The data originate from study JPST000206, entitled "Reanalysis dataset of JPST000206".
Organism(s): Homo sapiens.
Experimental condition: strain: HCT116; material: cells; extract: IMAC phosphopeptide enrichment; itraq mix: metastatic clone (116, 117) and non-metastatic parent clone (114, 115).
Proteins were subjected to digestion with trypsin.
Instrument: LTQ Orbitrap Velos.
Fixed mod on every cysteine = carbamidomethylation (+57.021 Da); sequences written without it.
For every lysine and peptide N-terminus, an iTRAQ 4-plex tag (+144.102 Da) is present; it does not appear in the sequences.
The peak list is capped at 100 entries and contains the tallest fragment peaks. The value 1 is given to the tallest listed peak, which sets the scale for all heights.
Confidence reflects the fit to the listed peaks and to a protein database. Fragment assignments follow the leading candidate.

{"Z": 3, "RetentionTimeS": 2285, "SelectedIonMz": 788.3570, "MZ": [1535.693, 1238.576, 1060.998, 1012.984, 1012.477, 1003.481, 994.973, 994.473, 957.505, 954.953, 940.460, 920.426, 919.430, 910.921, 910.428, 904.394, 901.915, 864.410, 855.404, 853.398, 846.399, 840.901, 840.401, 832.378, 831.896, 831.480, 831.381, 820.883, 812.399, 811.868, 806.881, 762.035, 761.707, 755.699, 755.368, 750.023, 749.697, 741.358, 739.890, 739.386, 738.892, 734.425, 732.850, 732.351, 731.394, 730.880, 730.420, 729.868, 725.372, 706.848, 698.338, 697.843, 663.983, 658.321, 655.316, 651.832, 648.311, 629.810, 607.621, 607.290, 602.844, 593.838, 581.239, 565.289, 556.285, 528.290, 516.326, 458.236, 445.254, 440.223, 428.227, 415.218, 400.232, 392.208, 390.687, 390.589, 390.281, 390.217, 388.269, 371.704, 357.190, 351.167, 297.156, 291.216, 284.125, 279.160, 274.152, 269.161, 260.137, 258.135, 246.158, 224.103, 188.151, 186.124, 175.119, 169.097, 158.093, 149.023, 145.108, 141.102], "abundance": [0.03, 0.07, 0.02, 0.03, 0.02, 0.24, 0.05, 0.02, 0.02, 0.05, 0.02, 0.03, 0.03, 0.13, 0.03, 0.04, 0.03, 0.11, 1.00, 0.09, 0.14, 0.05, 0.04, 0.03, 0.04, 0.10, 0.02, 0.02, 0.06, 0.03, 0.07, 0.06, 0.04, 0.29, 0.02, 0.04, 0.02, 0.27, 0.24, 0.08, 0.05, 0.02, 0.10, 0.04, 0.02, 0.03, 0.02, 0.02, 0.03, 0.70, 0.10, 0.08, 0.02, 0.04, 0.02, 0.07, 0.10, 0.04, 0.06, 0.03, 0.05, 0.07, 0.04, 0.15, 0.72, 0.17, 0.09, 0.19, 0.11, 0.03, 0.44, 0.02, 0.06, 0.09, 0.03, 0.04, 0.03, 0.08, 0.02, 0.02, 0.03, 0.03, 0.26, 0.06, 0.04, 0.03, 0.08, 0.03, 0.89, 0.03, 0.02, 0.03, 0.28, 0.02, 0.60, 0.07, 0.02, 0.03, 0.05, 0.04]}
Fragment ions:
m/z 141.102: PA-CO internal
m/z 145.108: whole tag
m/z 158.093: y1-NH3
m/z 169.097: PA internal
m/z 175.119: y1
m/z 260.137: b1
m/z 284.125: PGE internal
m/z 297.156: PAQ internal
m/z 357.190: b2
m/z 371.704: y7++
m/z 400.232: a3
m/z 415.218: y8++
m/z 428.227: b3
m/z 440.223: y4-H2O
m/z 458.236: y4
m/z 528.290: a4
m/z 556.285: b4
m/z 565.289: y11++
m/z 629.810: y12++
m/z 658.321: y13++
m/z 697.843: y14-H2O++
m/z 698.338: y14-NH3++
m/z 706.848: y14++
m/z 725.372: y7-NH3
m/z 741.358: y15-H3PO4++
m/z 755.699: parent-H3PO4+++
m/z 806.881: y16-H3PO4++
m/z 812.399: y8-NH3
m/z 853.398: b7-H3PO4
m/z 855.404: y17-H3PO4++
m/z 904.394: y17++
m/z 919.430: y18-H3PO4++
m/z 940.460: y9-NH3
m/z 954.953: y19-H3PO4++
m/z 1003.481: y20-H3PO4++
Hits:
1. DPAQPMS(ph)PGEATQSGARPADR [near certain]
PTMs: phosphorylation on S7
Mass error: -0.1 ppm
Cleavages seen: 12 of 20
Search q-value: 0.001
From protein: Myb-binding protein 1A (MYBBP1A, Q9BQG0)
Residues: 5-25
Species: Homo sapiens
Order not fixed by the main ion series: P5-S7, A11-Q13, G15-R17, P18-D20